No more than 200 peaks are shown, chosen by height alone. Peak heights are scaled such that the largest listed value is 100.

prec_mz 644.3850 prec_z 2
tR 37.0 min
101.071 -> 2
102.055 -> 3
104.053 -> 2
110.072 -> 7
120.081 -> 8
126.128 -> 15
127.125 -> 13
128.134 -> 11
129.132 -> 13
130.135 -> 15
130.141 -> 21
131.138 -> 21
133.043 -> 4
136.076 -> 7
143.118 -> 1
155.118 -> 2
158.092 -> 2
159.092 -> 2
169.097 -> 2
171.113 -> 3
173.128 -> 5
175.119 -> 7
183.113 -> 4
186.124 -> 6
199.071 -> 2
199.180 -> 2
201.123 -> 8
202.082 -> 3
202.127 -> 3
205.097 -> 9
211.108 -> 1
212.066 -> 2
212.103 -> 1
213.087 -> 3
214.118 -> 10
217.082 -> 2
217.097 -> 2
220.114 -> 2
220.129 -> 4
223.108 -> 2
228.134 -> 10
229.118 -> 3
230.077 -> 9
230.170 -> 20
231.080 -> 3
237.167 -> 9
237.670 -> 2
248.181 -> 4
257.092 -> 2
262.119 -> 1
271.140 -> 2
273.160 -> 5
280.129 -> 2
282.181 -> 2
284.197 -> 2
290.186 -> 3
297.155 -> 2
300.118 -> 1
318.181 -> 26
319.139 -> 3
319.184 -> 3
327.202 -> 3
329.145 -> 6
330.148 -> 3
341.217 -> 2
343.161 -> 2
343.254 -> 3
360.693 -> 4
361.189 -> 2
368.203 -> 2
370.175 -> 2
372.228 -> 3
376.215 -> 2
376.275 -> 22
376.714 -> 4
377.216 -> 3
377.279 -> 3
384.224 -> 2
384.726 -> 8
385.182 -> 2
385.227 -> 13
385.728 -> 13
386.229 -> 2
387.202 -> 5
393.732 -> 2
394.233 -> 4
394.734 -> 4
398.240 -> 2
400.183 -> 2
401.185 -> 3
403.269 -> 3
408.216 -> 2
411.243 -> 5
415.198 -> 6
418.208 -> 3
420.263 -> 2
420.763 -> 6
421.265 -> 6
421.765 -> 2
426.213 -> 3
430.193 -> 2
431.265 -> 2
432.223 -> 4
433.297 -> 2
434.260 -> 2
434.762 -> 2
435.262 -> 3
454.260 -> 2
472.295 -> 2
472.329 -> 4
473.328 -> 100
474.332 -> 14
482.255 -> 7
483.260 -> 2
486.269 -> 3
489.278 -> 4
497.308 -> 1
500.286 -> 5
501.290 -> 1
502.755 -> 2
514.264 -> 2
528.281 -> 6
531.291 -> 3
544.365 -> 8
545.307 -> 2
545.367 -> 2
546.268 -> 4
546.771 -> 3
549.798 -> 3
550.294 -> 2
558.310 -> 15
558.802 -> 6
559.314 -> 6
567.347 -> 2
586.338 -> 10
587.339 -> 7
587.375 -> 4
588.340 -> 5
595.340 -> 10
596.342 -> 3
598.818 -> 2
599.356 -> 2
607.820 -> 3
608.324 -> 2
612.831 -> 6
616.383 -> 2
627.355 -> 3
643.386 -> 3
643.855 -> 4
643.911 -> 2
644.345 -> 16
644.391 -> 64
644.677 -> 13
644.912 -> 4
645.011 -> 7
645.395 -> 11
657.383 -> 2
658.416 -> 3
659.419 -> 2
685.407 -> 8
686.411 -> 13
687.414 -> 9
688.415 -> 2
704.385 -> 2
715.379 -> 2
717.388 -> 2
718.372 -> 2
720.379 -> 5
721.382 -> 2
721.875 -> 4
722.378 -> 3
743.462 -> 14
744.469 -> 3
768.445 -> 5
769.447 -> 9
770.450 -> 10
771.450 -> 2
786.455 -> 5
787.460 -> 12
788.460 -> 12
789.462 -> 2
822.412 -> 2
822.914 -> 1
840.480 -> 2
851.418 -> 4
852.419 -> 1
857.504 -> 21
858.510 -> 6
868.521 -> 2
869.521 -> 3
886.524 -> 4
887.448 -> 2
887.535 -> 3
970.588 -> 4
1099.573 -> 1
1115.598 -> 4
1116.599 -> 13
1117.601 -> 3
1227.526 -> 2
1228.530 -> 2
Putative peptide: FGIINVGNPK[TMT6plex]
Conf.: 0.99
Mods: a TMT 6/10/11-plex tag on K10; Formula: C57[13C]4H99N14[15N]O15; Monoisotopic mass: 1286.7550 Da; Mass error: +0.4 ppm; Explained intensity: 35%; Backbone bonds with an ion: 7 of 9; Source protein: NADH-quinone oxidoreductase subunit NuoB (nuoB, A0A6M4X5I3); Protein positions: 46-55; Order not fixed by the main ion series: F1-G2, V6-G7
Peak labels:
Imm-F 120.08
reporter 126.13
reporter 127.13
reporter 128.13
reporter 129.13
reporter 130.14
reporter 130.14
reporter 131.14
b_2 205.10
cleaved tag 230.17
NVG internal 271.14
GII internal 284.20
a_3 290.19
b_3 318.18
b_3 isotope 319.18
INV internal 327.20
IIN internal 341.22
y_1 376.28
y_1 isotope 377.28
INVG internal 384.22
NVGN internal 385.18
GIIN internal 398.24
a_4 403.27
b_4 431.27
y_2 473.33
y_2 isotope 474.33
b_5-NH3 528.28
b_5 545.31
y_3 587.38
b_6-NH3 627.36
y_5 743.46
y_5 isotope 744.47
y_6-NH3 840.48
y_6 857.50
y_6 isotope 858.51
y_7 970.59

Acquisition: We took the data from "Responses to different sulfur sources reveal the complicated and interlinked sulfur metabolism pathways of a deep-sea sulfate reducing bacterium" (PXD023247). In terms of species, the sample is from Oceanidesulfovibrio marinus. Conditions of this sample: run type: fraction series; strain: CS1; material: cells. Proteins were digested with trypsin. Instrument = Q Exactive Plus; fragmentation = HCD.